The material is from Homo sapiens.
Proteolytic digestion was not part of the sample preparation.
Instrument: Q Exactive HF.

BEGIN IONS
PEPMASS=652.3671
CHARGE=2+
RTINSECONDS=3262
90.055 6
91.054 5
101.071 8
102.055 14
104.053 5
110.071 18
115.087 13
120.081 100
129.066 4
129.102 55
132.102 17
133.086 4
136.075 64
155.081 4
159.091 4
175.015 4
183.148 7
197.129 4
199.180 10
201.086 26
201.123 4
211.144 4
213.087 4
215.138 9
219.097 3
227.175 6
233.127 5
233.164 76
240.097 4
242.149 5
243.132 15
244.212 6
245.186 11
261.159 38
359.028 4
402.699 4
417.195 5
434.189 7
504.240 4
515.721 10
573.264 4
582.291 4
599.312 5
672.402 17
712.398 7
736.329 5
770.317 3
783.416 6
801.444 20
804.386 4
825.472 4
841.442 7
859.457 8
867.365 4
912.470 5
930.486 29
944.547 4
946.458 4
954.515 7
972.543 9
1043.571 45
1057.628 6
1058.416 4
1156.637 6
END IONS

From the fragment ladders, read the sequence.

The precursor is at m/z 652.3671, its charge is 2+, and its neutral mass is 1302.720 Da.

y ions read from the C-terminal end; the starting point is water plus a proton (19.018):
y1 90.055: +71.037 = A
y2 219.097: +129.042 = E
y 672.402: +453.305 = a gap, not read here
y 801.444: +129.042 = E
y 930.486: +129.042 = E
y 1043.571: +113.085 = L/I
What is left from the last y ion to MH+: 260.16 = a gap consistent with F + L/I

From a start of one proton (1.007), the b ions read from the N-terminal end:
b2 261.159: +260.152 = a gap consistent with F + L/I
b 859.457: +598.298 = a gap, not read here
b 972.543: +113.086 = L/I
Delta mass, final b ion to full peptide (MH+ minus water): 313.17 = a gap, not read here

b 859.457 plus y 672.402 differs from the neutral mass plus two protons by 227.12 = a gap consistent with A + R, or L/I + N, or Q + V
b 972.543 plus y 219.097 differs from the neutral mass plus two protons by 113.09 = L/I

Combined: [260.152 Da]LEE[227.12 Da]LLEA. These steps give only the mass of each gap. Leu and Ile weigh the same, so both are written L.

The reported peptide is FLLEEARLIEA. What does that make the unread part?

FL weighs 260.152, for the gap of 260.152.
AR weighs 227.138, for the gap of 227.12.
Peptide mass: 1302.718 Da (calculated).

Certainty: 99%
Peak annotations: y1 +A = 90.06, y2 +E = 219.10, y6 = 672.40, y7 +E = 801.44, y8 +E = 930.49, y9 +L = 1043.57, b2 +FL = 261.16, b7 = 859.46, b8 +L = 972.54, y2-H2O = 201.09, y8-H2O = 912.47, a2 = 233.16, a8 = 944.55, internal-LL-CO = 199.18, internal-LE-CO = 215.14, internal-LL = 227.18, internal-LE = 243.13, imm(E) = 102.06, imm(F) = 120.08